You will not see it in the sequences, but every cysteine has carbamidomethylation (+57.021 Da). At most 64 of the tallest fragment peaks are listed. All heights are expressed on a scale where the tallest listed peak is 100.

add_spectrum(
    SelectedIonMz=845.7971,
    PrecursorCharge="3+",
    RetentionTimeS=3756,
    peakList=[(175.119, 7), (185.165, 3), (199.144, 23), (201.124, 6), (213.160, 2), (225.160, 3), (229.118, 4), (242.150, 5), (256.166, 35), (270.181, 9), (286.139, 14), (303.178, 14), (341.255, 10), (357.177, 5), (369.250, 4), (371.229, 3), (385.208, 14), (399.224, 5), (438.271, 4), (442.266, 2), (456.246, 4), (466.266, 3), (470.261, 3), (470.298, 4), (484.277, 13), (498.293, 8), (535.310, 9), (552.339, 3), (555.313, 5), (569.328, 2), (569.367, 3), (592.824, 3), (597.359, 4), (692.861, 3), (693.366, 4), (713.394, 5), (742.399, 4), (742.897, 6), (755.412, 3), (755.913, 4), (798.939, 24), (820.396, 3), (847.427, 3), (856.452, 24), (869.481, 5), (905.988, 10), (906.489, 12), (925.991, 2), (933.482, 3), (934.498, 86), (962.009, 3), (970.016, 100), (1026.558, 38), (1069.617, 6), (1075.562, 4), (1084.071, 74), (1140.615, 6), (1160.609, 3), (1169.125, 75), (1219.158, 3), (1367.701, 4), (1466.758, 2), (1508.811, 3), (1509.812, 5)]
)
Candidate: VVGLDIAGVDLVAEDISRPLAEQR [0.99]
Modifications: none
Formula: C110H187N31O37
Theoretical neutral mass: 2534.3704 Da
Precursor mass error: -0.4 ppm
Bonds covered: 16 of 23
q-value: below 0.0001
Protein's organism: Cupriavidus necator
Precursor neutral mass: 2534.369 Da
Fragment annotation: 970.016 = y(18)^2+; 934.498 = y(17)^2+; 1169.125 = y(22)^2+; 1084.071 = y(20)^2+; 1026.558 = y(19)^2+; 256.166 = b(3); 798.939 = y(14)^2+; 856.452 = y(15)^2+; 199.144 = b(2); 286.139 = internal-GLD; 303.178 = y(2); 385.208 = internal-VGLD; 484.277 = b(5); 906.489 = y(16)^2+ isotope; 341.255 = a(4); 905.988 = y(16)^2+; 535.310 = y(9)^2+; 270.181 = internal-VGL; 175.119 = y(1); 1140.615 = y(21)^2+; 1069.617 = y(9); 201.124 = internal-IS; 742.897 = y(13)^2+ isotope; 399.224 = internal-GLDI; 713.394 = y(6); 242.150 = internal-IAG; 357.177 = internal-DIAG; 742.399 = y(13)^2+; 693.366 = y(12)^2+ isotope; 369.250 = b(4); 1075.562 = y(20)-17^2+; 597.359 = b(6); 1367.701 = y(12)-17; 229.118 = internal-LD; 692.861 = y(12)^2+; 466.266 = b(5)-18; 592.824 = y(10)^2+; 185.165 = internal-LV-28; 1160.609 = y(22)-17^2+; 569.367 = a(6); 925.991 = y(17)-17^2+; 213.160 = internal-LV

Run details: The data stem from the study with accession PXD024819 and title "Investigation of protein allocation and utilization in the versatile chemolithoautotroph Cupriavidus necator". Species sampled: Cupriavidus necator H16. Recorded for this sample: strain: H16 (DSM 428); genome: GCA_000009285.2; material: whole cells; setting: chemostat steady state; medium: minimal medium, ammonium limitation (fructose carbon source); dilution rate: 0.20 per hour. Cleavage enzyme: trypsin. Setup: Q Exactive HF, HCD.